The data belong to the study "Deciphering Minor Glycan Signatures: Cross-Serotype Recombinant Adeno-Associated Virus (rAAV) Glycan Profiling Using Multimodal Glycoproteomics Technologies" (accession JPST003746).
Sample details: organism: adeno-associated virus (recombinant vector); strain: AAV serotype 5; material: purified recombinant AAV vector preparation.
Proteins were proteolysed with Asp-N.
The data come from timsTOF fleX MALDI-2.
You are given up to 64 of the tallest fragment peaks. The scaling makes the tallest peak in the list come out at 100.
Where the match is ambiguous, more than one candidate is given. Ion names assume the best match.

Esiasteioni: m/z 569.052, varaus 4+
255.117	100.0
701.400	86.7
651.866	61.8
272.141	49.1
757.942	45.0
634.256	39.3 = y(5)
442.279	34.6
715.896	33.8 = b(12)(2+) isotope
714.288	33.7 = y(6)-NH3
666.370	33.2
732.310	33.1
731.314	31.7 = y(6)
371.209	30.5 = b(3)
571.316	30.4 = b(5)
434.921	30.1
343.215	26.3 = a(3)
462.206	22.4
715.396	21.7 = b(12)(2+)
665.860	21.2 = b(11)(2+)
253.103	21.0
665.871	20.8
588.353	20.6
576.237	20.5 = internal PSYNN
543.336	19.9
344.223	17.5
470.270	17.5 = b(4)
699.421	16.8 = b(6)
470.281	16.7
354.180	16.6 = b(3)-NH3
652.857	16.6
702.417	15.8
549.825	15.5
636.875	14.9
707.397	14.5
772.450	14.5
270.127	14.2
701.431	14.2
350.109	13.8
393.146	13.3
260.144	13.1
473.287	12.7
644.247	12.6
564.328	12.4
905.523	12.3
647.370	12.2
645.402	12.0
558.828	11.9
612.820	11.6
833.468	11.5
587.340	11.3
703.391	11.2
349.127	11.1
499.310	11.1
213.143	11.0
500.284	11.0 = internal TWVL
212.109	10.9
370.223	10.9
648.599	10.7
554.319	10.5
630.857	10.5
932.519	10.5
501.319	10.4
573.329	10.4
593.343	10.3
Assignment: DRVVTKSTRTWVLPSYNNH - very likely, 90%
Mods: none
Formula: C100H157N31O30
Monoisotopic mass: 2272.1713 Da
Matched intensity: 25%
Bond coverage: 8 of 18
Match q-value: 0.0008
Measured neutral mass: 2272.179 Da
Specificity: one end was not made by the enzyme
Residues whose order the peaks leave open: D1-V3, S7-W11, S15-H19